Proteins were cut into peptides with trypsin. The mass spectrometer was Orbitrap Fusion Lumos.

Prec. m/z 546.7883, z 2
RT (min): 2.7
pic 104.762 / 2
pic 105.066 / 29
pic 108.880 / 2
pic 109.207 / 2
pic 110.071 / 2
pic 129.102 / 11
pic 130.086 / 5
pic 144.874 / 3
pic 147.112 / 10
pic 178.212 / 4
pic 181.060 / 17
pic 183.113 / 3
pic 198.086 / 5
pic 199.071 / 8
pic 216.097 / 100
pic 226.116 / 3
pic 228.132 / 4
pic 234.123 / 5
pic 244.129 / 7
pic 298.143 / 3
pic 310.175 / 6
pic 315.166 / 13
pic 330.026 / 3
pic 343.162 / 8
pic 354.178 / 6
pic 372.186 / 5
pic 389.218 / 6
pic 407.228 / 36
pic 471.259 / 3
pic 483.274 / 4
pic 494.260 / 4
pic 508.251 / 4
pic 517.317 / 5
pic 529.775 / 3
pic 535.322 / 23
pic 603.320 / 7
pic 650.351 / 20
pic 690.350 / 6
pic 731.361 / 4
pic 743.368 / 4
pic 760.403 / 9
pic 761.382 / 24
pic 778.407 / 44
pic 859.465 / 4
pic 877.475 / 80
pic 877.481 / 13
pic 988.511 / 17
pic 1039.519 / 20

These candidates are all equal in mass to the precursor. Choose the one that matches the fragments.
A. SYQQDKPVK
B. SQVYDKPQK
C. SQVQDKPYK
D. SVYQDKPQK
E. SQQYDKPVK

Selected: C, SQVQDKPYK. Series b and y, matched ions: 1 for A, 5 for B, 9 for C, 1 for D and 3 for E.

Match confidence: 99%
Assigned peaks: 147.112 (y1), 310.175 (y2), 407.228 (y3), 535.322 (y4), 650.351 (y5), 778.407 (y6), 877.475 (y7), 216.097 (b2), 315.166 (b3), 129.102 (y1-H2O), 130.086 (y1-NH3), 389.218 (y3-H2O), 760.403 (y6-H2O), 761.382 (y6-NH3), 859.465 (y7-H2O), 988.511 (y8-NH3), 494.260 (y8-H2O++), 198.086 (b2-H2O), 199.071 (b2-NH3), 298.143 (b3-NH3), 228.132 (int QV), 244.129 (int DK), 343.162 (int VQD), 372.186 (int QDK)